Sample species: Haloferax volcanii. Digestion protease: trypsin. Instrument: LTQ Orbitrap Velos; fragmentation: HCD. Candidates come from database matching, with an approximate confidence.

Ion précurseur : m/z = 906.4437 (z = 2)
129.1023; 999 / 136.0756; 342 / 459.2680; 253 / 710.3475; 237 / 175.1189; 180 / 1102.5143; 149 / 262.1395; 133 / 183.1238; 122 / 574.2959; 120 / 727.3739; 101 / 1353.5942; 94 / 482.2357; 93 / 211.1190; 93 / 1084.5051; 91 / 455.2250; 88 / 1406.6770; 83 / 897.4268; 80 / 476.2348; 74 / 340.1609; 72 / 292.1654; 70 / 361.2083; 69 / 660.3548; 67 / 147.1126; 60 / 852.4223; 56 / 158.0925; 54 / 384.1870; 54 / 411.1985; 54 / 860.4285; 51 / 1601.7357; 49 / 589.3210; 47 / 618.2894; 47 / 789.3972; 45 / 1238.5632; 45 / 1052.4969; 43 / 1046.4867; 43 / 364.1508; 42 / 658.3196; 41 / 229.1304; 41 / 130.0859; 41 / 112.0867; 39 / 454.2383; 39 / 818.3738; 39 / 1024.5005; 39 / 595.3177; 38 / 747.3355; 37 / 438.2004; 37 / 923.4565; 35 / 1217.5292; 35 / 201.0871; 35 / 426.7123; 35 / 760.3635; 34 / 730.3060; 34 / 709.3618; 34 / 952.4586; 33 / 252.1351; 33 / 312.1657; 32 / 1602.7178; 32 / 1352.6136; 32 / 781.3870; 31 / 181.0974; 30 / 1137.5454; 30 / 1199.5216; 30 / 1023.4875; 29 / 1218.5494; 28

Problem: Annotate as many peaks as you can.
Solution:
  129.1023 y1-H2O+
  136.0756 immonium Y
  262.1395 y2+
  455.2250 internal PTANA
  1406.6770 y13+
  476.2348 y4+
  361.2083 y3+
  660.3548 y6+
  147.1126 y1+
  384.1870 internal PTAN
  860.4285 b9+
  589.3210 y5+
  618.2894 internal PTANAY
  364.1508 internal AYE
  658.3196 b7-NH3+
  130.0859 y1-NH3+
  952.4586 y8+
  1137.5454 y10+
  1023.4875 b10+

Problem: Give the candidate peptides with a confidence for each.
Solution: GGYKPTANAYEALDVDK
Confidence in the match: 0.98

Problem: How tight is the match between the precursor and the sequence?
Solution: theoretical_mz=906.4441; error=-0.5 ppm.

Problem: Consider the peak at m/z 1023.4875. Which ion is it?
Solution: The identity of the m/z 1023.4875 peak is b10+: the first 10 residues (GGYKPTANAY), charge 1+.

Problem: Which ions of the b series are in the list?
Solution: b9 and b10.

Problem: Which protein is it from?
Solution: HTH domain-containing protein (FQA18_02045, A0A6C0UTW8), residues 65 to 81 (shared; other genes: 1).